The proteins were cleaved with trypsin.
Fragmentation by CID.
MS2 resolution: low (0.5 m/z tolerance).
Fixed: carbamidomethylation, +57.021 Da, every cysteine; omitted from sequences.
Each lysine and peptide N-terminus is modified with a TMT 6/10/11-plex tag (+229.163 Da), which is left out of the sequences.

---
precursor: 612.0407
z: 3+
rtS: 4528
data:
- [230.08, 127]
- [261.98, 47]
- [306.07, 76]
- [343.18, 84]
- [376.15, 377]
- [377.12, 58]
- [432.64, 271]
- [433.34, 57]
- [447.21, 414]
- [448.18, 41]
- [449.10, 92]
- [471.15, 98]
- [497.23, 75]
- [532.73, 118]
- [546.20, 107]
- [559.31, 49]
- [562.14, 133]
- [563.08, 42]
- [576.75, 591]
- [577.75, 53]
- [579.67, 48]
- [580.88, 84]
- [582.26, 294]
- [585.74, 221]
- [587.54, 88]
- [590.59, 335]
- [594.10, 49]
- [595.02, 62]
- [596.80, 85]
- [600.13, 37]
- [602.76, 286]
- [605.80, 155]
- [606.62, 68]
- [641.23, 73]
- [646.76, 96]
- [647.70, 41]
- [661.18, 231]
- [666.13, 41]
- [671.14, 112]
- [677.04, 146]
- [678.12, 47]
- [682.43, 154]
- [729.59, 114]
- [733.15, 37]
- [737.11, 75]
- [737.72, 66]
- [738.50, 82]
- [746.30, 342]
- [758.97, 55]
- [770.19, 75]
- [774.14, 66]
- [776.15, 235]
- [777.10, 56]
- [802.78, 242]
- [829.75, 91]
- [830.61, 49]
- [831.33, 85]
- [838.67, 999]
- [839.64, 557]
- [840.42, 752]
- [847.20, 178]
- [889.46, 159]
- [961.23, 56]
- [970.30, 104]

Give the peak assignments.
376.15 y1
532.73 y5^2
582.26 y6^2
646.76 y7^2
682.43 y8^2
746.30 y9^2
343.18 b1
471.15 b2
377.12 y1 iso1

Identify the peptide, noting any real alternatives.
LQAEVAEMKK
Reliability: very high
Not ruled out: n/a

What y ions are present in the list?
y1, y5, y6, y7, y8 and y9.

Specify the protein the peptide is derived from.
Kinesin-like protein KIF21B (Kif21b, Q9QXL1), residues 749 to 758.

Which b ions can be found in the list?
b1 and b2.